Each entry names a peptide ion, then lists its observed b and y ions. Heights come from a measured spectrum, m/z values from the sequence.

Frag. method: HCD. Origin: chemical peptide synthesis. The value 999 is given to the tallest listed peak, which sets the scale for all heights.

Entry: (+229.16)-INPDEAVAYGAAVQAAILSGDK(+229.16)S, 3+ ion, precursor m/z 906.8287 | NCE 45
343.254=160 "b1"
457.297=340 "b2"
463.308=410 "y2"
554.350=30 "b3"
578.335=80 "y3"
635.356=260 "y4"
669.377=310 "b4"
722.388=360 "y5"
798.419=480 "b5"
835.472=170 "y6"
869.457=999 "b6"
948.556=80 "y7"
968.525=370 "b7"
1019.593=40 "y8"
1039.562=490 "b8"
1090.631=60 "y9"
1202.625=30 "b9"
1259.647=60 "b10"
1330.684=40 "b11"

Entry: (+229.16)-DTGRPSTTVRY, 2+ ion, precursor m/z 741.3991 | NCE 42
338.182=152 "y2"
345.197=608 "b1"
412.219=109 "y7^2"
437.251=76 "y3"
446.245=141 "b2"
503.266=109 "b3"
518.780=109 "y9^2"
523.277=152 "b8^2"
569.304=836 "y10^2"
572.812=163 "b9^2"
639.346=141 "y5"
650.862=434 "b10^2"
659.367=358 "b4"
726.378=174 "y6"
823.431=999 "y7"
1045.548=119 "b8"

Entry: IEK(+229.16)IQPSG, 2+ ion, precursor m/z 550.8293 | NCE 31
163.071=100 "y2"
243.134=100 "b2"
260.124=999 "y3"
357.242=60 "b4^2"
388.183=30 "y4"
421.271=100 "b5^2"
469.797=20 "b6^2"
513.313=10 "b7^2"
600.392=340 "b3"
713.476=260 "b4"
841.534=869 "b5"
858.525=20 "y6"